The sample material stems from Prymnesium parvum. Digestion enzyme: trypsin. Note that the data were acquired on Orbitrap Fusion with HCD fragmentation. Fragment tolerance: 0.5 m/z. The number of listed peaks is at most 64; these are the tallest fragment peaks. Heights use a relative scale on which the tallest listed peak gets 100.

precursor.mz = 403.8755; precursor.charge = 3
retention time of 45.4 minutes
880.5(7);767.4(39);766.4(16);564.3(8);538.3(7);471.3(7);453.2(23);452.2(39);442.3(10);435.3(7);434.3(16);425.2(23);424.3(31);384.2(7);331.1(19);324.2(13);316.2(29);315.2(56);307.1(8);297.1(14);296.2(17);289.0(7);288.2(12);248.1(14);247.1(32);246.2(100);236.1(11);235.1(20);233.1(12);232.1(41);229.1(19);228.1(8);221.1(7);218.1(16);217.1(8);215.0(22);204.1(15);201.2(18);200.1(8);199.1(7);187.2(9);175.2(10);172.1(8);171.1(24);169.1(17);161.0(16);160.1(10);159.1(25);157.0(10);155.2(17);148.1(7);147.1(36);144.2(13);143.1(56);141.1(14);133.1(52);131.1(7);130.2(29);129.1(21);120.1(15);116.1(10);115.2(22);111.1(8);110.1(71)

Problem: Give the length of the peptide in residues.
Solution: Its length is 11 residues.

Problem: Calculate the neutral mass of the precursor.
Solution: 1208.605 Da, found by subtracting 1.00728 from the m/z and multiplying the difference by 3.

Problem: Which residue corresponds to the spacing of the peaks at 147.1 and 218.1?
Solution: A gap of 71.0 fits alanine (A), residue mass 71.0.

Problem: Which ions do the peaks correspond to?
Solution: y1+ at 147.1, y2+ at 218.1, y3+ at 315.2, y4+ at 452.2, y7+ at 766.4, y7++ at 384.2, b2+ at 171.1, b3+ at 331.1, y1-H2O+ at 129.1, y2-NH3+ at 201.2, a2+ at 143.1, immonium H at 110.1, immonium W at 159.1

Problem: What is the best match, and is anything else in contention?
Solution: VAC(cam)IGAWHPAK (secure, 99%)

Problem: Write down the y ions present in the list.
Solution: y1, y2, y3, y4 and y7.